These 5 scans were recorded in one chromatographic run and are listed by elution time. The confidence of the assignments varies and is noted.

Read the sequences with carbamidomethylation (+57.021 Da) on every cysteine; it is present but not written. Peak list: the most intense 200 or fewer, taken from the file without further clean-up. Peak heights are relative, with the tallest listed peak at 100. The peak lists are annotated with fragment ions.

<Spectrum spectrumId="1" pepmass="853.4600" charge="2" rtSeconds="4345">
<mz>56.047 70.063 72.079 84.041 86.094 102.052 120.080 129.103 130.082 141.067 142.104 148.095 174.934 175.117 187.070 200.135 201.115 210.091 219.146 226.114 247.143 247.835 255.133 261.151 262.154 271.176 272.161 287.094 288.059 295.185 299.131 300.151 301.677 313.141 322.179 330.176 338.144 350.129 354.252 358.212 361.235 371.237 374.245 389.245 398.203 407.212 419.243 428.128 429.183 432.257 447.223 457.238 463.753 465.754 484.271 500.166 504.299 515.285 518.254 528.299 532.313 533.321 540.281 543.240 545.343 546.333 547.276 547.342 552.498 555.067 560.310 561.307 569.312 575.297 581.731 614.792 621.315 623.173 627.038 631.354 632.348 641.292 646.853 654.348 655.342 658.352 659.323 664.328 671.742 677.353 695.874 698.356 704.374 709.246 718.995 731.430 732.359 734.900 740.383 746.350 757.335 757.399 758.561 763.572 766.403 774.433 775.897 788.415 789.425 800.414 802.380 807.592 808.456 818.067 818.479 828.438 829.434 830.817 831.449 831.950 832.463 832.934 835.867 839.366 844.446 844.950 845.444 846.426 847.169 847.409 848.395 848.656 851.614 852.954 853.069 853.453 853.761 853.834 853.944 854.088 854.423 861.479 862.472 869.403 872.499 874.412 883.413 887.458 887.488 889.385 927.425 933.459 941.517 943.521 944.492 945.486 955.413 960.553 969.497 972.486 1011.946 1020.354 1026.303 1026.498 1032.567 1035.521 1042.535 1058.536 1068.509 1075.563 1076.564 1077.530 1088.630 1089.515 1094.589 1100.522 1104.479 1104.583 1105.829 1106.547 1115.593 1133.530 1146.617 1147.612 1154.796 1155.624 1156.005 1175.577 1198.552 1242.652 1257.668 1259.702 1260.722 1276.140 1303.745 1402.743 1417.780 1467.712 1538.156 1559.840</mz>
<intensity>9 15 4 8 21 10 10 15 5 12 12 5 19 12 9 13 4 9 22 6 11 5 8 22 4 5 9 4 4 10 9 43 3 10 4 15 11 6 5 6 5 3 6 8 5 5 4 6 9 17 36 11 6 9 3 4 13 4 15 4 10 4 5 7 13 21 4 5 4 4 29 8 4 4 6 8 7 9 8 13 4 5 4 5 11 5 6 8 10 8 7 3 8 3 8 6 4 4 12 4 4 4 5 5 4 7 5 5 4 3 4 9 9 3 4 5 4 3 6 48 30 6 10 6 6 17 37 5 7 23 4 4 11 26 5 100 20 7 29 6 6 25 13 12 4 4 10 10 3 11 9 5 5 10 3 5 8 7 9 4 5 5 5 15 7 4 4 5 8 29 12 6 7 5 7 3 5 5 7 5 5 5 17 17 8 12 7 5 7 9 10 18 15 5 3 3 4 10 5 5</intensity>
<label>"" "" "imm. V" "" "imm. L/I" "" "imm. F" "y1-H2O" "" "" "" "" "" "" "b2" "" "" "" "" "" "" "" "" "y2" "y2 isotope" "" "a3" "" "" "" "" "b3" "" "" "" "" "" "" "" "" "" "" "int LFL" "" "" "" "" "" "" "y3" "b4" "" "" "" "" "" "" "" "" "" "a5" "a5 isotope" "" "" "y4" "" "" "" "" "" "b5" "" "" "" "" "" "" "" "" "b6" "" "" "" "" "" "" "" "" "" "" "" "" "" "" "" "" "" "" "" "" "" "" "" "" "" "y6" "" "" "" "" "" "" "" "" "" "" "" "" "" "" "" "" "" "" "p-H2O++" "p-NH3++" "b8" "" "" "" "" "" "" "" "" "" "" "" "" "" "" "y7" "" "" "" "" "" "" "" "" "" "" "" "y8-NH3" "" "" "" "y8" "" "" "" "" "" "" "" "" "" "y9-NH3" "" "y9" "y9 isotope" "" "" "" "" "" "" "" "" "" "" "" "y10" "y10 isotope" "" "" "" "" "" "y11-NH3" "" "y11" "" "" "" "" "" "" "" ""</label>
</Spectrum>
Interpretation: GELFLADVSTQLK(+43.01)NK
Probability correct: 0.90
Alternatives: none found

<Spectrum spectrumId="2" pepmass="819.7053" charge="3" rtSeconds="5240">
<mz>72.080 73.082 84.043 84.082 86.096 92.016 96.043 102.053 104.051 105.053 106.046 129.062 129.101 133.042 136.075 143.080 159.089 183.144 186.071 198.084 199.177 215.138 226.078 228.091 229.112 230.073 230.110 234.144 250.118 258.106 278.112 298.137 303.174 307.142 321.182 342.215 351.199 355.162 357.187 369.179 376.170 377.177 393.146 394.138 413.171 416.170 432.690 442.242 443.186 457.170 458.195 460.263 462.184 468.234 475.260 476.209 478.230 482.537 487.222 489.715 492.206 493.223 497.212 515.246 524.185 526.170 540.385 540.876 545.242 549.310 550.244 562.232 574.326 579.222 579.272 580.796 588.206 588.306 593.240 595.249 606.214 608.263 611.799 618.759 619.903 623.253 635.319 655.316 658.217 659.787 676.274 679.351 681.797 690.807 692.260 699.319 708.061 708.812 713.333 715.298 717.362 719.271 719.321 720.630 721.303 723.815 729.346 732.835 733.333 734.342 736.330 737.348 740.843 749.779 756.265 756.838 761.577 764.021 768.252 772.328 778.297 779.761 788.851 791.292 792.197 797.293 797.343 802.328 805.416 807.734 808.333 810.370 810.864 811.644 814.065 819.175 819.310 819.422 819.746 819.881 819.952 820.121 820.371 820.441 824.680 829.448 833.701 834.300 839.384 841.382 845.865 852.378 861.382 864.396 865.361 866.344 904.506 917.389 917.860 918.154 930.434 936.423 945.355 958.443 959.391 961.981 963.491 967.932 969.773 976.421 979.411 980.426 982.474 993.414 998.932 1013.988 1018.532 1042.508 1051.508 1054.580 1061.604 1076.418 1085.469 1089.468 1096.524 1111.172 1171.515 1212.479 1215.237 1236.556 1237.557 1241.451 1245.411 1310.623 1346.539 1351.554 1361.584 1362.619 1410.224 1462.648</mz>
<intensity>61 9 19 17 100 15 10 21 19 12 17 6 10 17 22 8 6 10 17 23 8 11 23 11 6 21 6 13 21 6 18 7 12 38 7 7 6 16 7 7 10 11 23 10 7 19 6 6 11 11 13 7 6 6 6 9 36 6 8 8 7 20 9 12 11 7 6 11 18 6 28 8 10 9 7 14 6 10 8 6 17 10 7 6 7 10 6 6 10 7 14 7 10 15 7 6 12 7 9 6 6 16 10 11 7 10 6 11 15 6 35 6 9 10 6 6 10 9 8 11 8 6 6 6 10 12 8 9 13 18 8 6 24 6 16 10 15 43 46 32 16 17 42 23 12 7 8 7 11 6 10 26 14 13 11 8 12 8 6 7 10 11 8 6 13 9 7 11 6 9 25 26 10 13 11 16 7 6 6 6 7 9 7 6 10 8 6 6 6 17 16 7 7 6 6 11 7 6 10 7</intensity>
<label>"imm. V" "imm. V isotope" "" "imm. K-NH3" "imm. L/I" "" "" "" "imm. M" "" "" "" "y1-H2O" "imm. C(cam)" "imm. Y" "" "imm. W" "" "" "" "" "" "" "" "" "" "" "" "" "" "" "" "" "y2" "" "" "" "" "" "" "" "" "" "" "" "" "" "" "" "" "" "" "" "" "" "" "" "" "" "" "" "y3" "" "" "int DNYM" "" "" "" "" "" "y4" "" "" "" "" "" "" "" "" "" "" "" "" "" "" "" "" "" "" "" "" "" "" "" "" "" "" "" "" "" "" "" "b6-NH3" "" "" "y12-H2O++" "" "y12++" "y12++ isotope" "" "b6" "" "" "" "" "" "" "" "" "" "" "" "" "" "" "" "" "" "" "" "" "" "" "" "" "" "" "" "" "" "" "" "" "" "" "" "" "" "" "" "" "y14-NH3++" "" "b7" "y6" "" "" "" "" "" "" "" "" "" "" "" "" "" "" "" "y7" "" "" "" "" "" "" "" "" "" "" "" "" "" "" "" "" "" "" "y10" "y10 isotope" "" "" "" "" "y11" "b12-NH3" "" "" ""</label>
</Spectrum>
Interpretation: IDNYMVQQLDGTVNEWGWCK at M+1
Probability correct: 0.75
Alternatives: IDNYMVQQ(+0.98)LDGTVNEWGWCK (0.10); anything else (0.15)
Either deamidation, or the instrument picked a heavier isotope.

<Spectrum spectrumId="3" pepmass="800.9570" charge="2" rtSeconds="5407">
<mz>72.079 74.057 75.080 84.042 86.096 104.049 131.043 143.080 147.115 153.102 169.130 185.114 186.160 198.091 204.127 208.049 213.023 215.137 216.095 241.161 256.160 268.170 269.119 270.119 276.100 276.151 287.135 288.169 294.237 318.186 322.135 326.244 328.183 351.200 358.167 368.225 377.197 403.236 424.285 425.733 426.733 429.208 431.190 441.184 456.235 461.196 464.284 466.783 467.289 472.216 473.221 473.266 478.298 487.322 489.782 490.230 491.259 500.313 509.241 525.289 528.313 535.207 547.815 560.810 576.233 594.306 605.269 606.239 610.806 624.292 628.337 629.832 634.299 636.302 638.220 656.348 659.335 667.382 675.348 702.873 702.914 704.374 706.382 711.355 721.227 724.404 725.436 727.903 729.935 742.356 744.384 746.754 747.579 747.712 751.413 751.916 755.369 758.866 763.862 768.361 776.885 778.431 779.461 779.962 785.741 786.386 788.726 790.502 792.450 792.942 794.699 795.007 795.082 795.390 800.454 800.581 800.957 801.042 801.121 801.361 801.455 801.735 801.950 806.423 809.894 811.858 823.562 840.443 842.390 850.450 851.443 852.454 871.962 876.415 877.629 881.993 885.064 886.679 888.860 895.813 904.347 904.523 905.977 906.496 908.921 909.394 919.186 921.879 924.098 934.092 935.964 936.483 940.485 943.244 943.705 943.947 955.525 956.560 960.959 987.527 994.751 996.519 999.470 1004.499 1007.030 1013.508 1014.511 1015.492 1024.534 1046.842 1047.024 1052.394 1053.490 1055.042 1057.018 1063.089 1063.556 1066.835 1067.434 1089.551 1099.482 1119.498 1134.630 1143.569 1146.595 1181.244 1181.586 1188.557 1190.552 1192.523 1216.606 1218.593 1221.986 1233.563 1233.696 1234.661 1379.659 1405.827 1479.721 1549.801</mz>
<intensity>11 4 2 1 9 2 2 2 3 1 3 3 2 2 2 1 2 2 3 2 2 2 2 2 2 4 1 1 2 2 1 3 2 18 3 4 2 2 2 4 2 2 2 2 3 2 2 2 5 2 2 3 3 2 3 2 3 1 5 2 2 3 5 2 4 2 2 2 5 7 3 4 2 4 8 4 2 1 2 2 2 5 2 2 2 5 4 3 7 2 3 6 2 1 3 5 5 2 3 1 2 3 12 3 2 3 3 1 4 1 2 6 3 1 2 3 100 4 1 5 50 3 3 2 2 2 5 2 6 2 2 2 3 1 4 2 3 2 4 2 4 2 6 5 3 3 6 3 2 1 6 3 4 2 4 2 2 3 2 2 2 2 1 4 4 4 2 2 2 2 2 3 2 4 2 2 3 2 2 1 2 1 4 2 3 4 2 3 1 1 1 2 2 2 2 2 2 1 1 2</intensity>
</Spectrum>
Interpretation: unidentified

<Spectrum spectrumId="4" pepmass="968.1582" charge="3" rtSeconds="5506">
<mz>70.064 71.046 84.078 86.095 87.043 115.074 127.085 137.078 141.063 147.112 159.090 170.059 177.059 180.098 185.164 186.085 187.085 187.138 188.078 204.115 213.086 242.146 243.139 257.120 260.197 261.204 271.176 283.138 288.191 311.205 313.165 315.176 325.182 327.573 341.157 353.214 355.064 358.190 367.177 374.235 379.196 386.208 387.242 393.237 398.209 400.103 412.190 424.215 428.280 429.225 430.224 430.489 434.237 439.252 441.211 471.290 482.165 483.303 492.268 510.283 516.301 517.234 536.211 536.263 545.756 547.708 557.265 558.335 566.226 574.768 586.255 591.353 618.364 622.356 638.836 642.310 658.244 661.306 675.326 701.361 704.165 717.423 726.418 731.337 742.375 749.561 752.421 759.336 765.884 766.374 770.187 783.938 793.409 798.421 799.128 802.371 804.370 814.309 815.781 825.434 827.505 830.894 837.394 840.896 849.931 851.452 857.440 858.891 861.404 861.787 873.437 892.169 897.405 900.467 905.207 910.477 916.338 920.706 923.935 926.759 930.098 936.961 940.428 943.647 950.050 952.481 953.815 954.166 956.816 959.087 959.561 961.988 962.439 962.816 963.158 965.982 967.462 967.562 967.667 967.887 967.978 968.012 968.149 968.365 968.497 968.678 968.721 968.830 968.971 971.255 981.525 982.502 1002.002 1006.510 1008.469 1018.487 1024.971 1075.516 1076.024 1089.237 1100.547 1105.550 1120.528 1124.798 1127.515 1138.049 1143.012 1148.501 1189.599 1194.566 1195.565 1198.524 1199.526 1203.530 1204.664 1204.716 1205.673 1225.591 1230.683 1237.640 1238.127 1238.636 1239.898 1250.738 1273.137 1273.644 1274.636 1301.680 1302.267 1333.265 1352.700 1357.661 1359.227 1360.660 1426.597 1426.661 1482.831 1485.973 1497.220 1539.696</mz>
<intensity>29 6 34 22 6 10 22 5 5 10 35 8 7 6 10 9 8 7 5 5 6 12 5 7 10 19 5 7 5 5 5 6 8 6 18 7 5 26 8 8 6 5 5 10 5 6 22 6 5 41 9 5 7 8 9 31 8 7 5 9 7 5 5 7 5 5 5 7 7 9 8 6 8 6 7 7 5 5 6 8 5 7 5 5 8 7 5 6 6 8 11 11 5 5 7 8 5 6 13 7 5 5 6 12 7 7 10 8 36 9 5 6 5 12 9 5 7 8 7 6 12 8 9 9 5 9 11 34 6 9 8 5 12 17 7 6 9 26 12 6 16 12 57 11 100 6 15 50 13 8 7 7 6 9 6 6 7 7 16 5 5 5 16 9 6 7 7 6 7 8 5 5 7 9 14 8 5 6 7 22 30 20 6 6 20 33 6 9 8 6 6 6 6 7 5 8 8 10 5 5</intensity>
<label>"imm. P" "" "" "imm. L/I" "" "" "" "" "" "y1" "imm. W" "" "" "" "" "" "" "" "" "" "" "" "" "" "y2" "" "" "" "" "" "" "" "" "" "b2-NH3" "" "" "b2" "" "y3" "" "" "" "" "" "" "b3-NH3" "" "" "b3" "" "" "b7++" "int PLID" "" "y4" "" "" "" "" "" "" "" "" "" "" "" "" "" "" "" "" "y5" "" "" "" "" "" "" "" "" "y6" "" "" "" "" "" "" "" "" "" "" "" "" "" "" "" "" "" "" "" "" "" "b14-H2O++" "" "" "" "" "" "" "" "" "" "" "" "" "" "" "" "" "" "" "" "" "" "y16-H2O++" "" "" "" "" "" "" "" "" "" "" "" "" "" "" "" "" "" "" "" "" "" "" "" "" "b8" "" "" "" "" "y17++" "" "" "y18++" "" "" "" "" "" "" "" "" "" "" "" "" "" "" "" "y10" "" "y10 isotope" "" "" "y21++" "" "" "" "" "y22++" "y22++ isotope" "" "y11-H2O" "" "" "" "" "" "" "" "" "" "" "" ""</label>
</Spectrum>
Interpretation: WK(+43.01)APLIDNPDFKDDPNLYVFPNLK
Probability correct: 0.90
Alternatives: none found

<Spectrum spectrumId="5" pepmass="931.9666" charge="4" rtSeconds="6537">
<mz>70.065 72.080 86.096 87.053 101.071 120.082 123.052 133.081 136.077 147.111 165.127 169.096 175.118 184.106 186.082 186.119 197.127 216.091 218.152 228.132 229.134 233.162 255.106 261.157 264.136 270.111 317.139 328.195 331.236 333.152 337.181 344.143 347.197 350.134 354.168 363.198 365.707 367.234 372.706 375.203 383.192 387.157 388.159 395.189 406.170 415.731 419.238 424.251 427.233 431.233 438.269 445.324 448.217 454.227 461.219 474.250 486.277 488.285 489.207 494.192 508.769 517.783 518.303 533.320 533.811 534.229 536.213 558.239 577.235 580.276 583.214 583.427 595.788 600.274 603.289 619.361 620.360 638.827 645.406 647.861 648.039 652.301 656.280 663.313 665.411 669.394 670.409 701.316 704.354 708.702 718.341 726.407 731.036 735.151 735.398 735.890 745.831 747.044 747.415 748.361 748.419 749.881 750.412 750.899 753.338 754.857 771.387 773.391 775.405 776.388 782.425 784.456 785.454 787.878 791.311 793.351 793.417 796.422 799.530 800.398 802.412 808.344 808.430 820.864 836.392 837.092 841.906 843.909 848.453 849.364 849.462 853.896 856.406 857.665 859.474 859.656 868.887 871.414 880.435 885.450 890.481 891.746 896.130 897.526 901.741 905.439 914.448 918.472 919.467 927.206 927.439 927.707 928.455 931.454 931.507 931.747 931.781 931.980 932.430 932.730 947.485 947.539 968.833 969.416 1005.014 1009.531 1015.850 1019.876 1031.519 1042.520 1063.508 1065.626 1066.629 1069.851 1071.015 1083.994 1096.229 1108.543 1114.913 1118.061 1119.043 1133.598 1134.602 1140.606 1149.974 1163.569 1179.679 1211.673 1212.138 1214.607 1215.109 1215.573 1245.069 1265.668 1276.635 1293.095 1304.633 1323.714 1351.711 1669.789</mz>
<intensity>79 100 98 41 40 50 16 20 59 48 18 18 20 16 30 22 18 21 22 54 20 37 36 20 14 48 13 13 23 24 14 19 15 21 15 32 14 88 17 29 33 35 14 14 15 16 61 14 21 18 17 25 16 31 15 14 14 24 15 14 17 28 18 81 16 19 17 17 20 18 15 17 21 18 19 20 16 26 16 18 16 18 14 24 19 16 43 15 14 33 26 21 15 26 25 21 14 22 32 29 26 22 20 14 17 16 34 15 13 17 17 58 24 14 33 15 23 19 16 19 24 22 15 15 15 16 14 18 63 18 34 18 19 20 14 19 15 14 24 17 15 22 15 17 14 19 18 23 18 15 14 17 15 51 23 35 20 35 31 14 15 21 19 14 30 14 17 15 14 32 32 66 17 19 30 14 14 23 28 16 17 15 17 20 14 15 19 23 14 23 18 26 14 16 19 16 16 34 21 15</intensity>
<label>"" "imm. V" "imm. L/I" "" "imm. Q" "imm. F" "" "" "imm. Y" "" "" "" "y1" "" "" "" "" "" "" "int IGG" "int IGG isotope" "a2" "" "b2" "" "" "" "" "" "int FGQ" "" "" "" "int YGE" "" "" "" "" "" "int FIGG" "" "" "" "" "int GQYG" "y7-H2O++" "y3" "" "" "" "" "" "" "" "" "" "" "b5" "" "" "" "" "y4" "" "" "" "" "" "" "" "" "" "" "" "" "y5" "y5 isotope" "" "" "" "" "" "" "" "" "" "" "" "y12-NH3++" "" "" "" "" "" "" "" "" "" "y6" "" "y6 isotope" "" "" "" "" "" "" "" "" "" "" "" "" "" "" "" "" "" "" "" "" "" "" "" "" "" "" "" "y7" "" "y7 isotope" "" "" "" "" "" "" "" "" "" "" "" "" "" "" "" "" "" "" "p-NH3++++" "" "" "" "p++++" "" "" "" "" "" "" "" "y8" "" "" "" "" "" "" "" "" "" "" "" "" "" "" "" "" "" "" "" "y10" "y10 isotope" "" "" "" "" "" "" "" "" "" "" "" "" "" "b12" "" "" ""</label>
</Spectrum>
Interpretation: LFIGGIAWDTTEENLRDYFGQYGEVTQTVIMR at M+2
Probability correct: 0.85
Alternatives: anything else (0.15)

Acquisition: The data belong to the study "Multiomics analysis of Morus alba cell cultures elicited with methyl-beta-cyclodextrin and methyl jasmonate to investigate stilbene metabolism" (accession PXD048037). Species sampled: Morus alba. Sample details: material: suspension culture cells; extract: total protein, phenol extraction, tryptic digest. Enzyme: trypsin. Fragment spectra were generated by CID and measured on 6550 iFunnel Q-TOF LC/MS.